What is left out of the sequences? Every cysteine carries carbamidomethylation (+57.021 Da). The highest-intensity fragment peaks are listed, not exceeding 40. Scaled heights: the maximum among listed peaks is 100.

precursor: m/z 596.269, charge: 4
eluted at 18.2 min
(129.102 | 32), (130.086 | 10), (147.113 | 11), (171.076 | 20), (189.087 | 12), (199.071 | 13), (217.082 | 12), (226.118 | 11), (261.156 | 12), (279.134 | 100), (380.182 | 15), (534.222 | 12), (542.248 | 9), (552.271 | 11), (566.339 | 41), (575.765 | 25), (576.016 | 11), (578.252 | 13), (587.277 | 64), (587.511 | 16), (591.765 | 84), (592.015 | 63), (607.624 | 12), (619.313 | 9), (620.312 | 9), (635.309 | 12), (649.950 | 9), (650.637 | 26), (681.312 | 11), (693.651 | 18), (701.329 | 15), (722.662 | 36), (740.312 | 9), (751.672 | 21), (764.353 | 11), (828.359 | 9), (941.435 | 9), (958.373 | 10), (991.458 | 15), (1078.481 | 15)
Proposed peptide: ESSEEEREHAEKLM[Oxidation]EYQNK
Est. probability: 99%
Molecular formula: C97H152N28O40S
Theoretical neutral mass: 2381.0441 Da
Intensity explained: 52%
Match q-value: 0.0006
Protein: Ferritin (KIW84_021040, A0A9D4YB96)
Residues: 163-181
Order not fixed by the main ion series: E6-H9, A10-K12, Y16-Q17
Interpreted peaks: 147.11 = y1 | 261.16 = y2 | 552.27 = y4 | 681.31 = y5 | 828.36 = y6 | 941.44 = y7 | 635.31 = y10^2 | 607.62 = y14^3 | 650.64 = y15^3 | 693.65 = y16^3 | 722.66 = y17^3 | 542.25 = y17^4 | 751.67 = y18^3 | 217.08 = b2 | 129.10 = y1-H2O | 130.09 = y1-NH3 | 764.35 = y6-CH4SO | 199.07 = b2-H2O | 958.37 = b8-H2O | 189.09 = a2 | 591.77 = parent-H2O^4 | 592.02 = parent-NH3^4

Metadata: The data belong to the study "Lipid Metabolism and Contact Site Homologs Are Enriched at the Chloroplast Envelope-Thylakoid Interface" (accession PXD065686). Organism: Lathyrus oleraceus. Recorded for this sample: material: chloroplast membrane fraction; extract: sucrose gradient membrane fraction, in-gel tryptic digest. For digestion, trypsin was used. The mass spectrometer was Orbitrap Eclipse.